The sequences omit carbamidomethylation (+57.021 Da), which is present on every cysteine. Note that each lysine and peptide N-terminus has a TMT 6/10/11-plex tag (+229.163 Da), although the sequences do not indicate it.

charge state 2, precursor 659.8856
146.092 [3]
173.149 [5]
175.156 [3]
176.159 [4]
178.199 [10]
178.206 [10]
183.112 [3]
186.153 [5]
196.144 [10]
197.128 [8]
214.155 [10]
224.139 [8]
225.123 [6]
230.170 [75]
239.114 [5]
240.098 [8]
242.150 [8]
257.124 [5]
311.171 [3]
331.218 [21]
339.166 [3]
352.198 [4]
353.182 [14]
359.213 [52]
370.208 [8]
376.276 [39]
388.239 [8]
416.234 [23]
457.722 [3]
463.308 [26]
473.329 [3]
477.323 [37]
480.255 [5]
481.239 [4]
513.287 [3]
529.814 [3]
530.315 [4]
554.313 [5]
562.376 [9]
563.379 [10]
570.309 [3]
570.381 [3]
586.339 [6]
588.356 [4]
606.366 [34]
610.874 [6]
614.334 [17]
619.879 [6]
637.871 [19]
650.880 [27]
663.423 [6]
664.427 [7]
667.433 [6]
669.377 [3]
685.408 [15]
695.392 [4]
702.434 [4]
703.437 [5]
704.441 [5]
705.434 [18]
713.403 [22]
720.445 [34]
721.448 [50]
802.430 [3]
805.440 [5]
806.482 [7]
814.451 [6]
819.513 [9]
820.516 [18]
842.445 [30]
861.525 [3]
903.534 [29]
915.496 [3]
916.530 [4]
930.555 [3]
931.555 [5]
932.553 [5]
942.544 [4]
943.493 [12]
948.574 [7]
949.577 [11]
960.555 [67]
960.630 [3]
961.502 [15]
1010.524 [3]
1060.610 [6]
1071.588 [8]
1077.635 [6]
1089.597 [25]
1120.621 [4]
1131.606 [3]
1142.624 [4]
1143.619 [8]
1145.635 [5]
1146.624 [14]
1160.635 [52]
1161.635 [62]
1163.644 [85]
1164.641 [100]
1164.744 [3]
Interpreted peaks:
- 230.170: intact tag
- 331.218: a_1
- 359.213: b_1
- 376.276: y_1
- 388.239: a_2
- 416.234: b_2
- 477.323: y_2
- 513.287: b_3
- 586.339: a_4
- 588.356: y_3-H2O
- 606.366: y_3
- 614.334: b_4
- 650.880: precursor-H2O^2
- 685.408: a_5
- 695.392: b_5-H2O
- 705.434: y_4
- 713.403: b_5
- 806.482: y_5
- 814.451: a_6
- 842.445: b_6
- 903.534: y_6
- 915.496: a_7
- 942.544: y_7-H2O
- 943.493: b_7
- 960.555: y_7
Leading candidate: EGPTVETK (very high)
Monoisotopic mass: 1317.7546 Da | Matched intensity: 40% | Cleavages seen: 7 of 7 | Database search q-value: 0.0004 | Precursor neutral mass: 1317.757 Da

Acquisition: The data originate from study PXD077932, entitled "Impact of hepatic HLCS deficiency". The sample analysed here came from Mus musculus. The sample: run type: fraction series; material: liver; genotype: Hlcs floxed; time: 24 h fasted; tmt mix: eGFP-injected control and iCre-injected Hlcs liver knockout; fraction: 20. For digestion, trypsin was used. MS instrument: Orbitrap Fusion Lumos | fragmentation: HCD.